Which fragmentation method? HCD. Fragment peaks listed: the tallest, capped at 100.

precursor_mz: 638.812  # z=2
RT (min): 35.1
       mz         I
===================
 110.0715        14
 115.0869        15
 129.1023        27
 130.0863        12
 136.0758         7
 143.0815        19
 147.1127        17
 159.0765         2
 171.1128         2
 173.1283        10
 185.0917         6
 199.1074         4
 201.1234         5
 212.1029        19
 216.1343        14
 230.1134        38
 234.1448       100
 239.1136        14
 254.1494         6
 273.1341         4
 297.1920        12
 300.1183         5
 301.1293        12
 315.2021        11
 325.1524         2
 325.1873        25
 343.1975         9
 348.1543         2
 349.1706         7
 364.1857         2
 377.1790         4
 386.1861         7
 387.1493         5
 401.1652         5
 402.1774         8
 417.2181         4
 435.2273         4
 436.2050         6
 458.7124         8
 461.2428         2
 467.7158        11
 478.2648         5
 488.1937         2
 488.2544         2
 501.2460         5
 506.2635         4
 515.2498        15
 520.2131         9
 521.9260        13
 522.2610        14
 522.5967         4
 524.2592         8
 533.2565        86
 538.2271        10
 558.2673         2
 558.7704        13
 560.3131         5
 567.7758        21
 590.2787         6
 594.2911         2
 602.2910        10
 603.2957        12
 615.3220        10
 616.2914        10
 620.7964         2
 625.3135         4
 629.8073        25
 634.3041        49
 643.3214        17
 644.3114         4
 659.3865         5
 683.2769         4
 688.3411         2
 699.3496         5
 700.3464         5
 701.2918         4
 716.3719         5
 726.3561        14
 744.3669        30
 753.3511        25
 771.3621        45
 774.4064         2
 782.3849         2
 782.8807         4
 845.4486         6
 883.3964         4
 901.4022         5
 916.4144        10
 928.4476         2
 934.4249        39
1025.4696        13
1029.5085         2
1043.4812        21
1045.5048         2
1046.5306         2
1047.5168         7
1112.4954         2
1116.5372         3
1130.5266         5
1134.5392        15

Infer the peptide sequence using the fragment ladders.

The precursor ion (m/z 638.812, charge 2+) has a neutral mass of 1275.609 Da.

y ladder (C-terminus first), start = water + proton (19.018):
y1 147.1127: +128.0949 = K
y2 234.1448: +87.0321 = S
y3 349.1706: +115.0258 = D
y4 436.2050: +87.0344 = S
y5 533.2565: +97.0515 = P
y6 634.3041: +101.0476 = T
y7 771.3621: +137.0580 = H
y8 934.4249: +163.0628 = Y
y9 1047.5168: +113.0919 = L/I
y10 1134.5392: +87.0224 = S
Taking the last y ion from MH+ leaves 142.08 = maybe A + A

b ladder (N-terminus first), start = proton (1.007):
b2 143.0815: +142.0742 = maybe A + A
b3 230.1134: +87.0319 = S
b4 343.1975: +113.0841 = L/I
b5 506.2635: +163.0660 = Y
b6 643.3214: +137.0579 = H
b7 744.3669: +101.0455 = T
b9 928.4476: +184.0807 = possibly P + S (order not shown)
b10 1043.4812: +115.0336 = D
Delta (MH+ - H2O - last b): 215.12 = possibly K + S (order not shown)

Result: <142.0742>SLYHTPSDSK, incomplete where a mass is shown. L = Leu or Ile.

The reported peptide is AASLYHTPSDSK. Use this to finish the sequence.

AA accounts for the 142.0742 gap (calc. 142.074).
Peptide mass: 1275.610 Da (calculated).

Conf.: 0.99
Ion assignments:
- Imm-H, 110.0715
- a_2, 115.0869
- y_1-H2O, 129.1023
- y_1-NH3, 130.0863
- Imm-Y, 136.0758
- b_2, 143.0815
- y_1, 147.1127
- internal AS, 159.0765
- internal TP-CO, 171.1128
- internal SL-CO, 173.1283
- internal PS, 185.0917
- internal TP, 199.1074
- internal SL, 201.1234
- b_3-H2O, 212.1029
- y_2-H2O, 216.1343
- b_3, 230.1134
- y_2, 234.1448
- internal HT, 239.1136
- internal YH-CO, 273.1341
- internal PSD, 300.1183
- internal YH, 301.1293
- a_4, 315.2021
- b_4-H2O, 325.1873
- b_4, 343.1975
- y_3, 349.1706
- internal SLY, 364.1857
- y_7-H2O^2, 377.1790
- y_7^2, 386.1861
- internal PSDS, 387.1493
- internal TPSD, 401.1652
- internal YHT, 402.1774
- internal ASLY, 435.2273
- y_4, 436.2050
- y_8-H2O^2, 458.7124
- y_8^2, 467.7158
- a_5, 478.2648
- b_5-H2O, 488.2544
- internal SLYH, 501.2460
- b_5, 506.2635
- y_5-H2O, 515.2498
- y_9^2, 524.2592
- y_5, 533.2565
- y_10-H2O^2, 558.7704
- y_10^2, 567.7758
- y_11-H2O^2, 594.2911
- y_11^2, 603.2957
- a_6, 615.3220
- y_6-H2O, 616.2914
- b_6-H2O, 625.3135
- p-H2O^2, 629.8073
- y_6, 634.3041
- b_6, 643.3214
- a_7, 716.3719
- b_7-H2O, 726.3561
- b_7, 744.3669
- y_7-H2O, 753.3511
- y_7, 771.3621
- y_8-H2O, 916.4144
- b_9, 928.4476
- y_8, 934.4249
- b_10-H2O, 1025.4696
- y_9-H2O, 1029.5085
- b_10, 1043.4812
- y_9, 1047.5168
- b_11-H2O, 1112.4954
- y_10-H2O, 1116.5372
- y_10, 1134.5392